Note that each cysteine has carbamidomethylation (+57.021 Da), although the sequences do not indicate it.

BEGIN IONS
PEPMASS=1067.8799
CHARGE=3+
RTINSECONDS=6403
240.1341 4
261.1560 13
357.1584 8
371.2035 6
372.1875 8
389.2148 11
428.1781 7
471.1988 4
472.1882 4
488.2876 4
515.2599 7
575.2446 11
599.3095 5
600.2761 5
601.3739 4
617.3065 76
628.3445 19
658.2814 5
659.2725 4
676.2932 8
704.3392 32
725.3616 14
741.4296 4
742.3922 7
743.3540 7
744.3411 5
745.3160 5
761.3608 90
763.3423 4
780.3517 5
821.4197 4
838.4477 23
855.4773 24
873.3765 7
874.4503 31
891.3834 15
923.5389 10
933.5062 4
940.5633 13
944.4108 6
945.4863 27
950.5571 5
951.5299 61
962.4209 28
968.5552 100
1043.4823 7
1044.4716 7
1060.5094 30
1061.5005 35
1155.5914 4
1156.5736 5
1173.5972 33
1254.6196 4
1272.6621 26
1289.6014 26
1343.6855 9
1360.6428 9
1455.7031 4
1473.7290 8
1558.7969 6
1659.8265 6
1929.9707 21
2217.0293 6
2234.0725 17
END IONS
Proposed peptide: [Gln->pyro-Glu]-QKQFINLIPSENFTSQAVLDALGSPMQNK
Estimated confidence: very high
Alternative assignments: none close
Molecular formula: C142H225N37O45S
Monoisotopic mass: 3200.6176 Da
Error: +0.1 ppm
Share of listed intensity explained: 79%
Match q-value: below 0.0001
Source protein: Serine hydroxymethyltransferase (SMACR_07643, A0A8S8ZYD5)
Residues: 96-124
Species: Sordaria macrospora
What each peak is:
m/z 240.1341: b2
m/z 261.1560: y2
m/z 357.1584: PMQ internal
m/z 371.2035: y3-H2O
m/z 372.1875: y3-NH3
m/z 389.2148: y3
m/z 428.1781: PSEN internal
m/z 471.1988: PMQN internal
m/z 488.2876: FINL internal
m/z 515.2599: b4
m/z 575.2446: PSENF internal
m/z 600.2761: y5-NH3
m/z 617.3065: y5
m/z 628.3445: b5
m/z 676.2932: PSENFT internal
m/z 704.3392: y6
m/z 725.3616: b6-NH3
m/z 742.3922: b6
m/z 743.3540: y7-H2O
m/z 744.3411: y7-NH3
m/z 761.3608: y7
m/z 821.4197: y16-H2O^2+
m/z 838.4477: b7-NH3
m/z 855.4773: b7
m/z 874.4503: y8
m/z 940.5633: a8
m/z 945.4863: y9
m/z 951.5299: b8-NH3
m/z 968.5552: b8
m/z 1043.4823: y10-NH3
m/z 1060.5094: y10
m/z 1155.5914: y11-H2O
m/z 1156.5736: y11-NH3
m/z 1173.5972: y11
m/z 1272.6621: y12
m/z 1343.6855: y13
m/z 1558.7969: y15
m/z 1659.8265: y16
m/z 1929.9707: b17
m/z 2217.0293: y21-NH3
m/z 2234.0725: y21

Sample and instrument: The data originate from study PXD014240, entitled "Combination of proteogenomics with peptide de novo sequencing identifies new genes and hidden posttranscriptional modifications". The sample comes from Sordaria macrospora. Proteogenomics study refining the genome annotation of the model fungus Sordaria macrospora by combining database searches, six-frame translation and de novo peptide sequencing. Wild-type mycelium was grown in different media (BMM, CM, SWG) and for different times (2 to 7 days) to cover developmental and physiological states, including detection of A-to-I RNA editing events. Conditions of this sample: strain: R19027 (wild type); genotype: wild type; genome: PRJNA391581; material: mycelium; time: 7 days; medium: BMM liquid medium; method: trypsin digestion, pH 8. Digestion was done with trypsin.